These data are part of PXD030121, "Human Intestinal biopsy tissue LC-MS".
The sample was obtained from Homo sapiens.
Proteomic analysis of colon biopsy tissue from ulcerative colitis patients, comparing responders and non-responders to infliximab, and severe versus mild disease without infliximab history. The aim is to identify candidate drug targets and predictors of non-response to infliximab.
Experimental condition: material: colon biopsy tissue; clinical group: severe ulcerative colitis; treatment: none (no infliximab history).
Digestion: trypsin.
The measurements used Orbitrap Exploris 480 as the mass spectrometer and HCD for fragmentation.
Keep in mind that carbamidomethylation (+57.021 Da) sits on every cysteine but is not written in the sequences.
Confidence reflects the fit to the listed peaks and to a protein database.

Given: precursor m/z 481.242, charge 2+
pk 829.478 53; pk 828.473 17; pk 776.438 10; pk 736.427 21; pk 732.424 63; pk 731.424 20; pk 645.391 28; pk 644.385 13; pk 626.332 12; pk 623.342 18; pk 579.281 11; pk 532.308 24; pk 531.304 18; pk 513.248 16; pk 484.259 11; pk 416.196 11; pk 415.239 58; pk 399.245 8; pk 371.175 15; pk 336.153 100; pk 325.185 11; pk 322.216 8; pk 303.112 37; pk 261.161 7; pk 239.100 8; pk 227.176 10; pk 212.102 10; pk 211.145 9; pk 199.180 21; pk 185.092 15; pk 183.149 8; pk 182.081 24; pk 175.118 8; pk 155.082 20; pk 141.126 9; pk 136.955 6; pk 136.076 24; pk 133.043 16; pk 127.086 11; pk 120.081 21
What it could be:
1. AACLPLPGY, 0.99
Formula: C44H68N10O12S
Intensity explained: 34%
Taxon: Homo sapiens
Observed mass: 960.469 Da
Residues whose order the peaks leave open: A1-C3
Identified fragments:
pk 829.478 53 <?>; pk 828.473 17 <?>; pk 776.438 10 <?>; pk 736.427 21 <?>; pk 732.424 63 <?>; pk 731.424 20 <?>; pk 645.391 28 <?>; pk 644.385 13 <?>; pk 626.332 12 <b6>; pk 623.342 18 <?>; pk 579.281 11 <?>; pk 532.308 24 <?>; pk 531.304 18 <?>; pk 513.248 16 <b5>; pk 484.259 11 <CLPL internal>; pk 416.196 11 <b4>; pk 415.239 58 <?>; pk 399.245 8 <?>; pk 371.175 15 <CLP internal>; pk 336.153 100 <y3>; pk 325.185 11 <?>; pk 322.216 8 <?>; pk 303.112 37 <b3>; pk 261.161 7 <?>; pk 239.100 8 <y2>; pk 227.176 10 <?>; pk 212.102 10 <?>; pk 211.145 9 <?>; pk 199.180 21 <?>; pk 185.092 15 <?>; pk 183.149 8 <?>; pk 182.081 24 <y1>; pk 175.118 8 <?>; pk 155.082 20 <?>; pk 141.126 9 <?>; pk 136.955 6 <?>; pk 136.076 24 <immonium Y>; pk 133.043 16 <immonium C(cam)>; pk 127.086 11 <?>; pk 120.081 21 <?>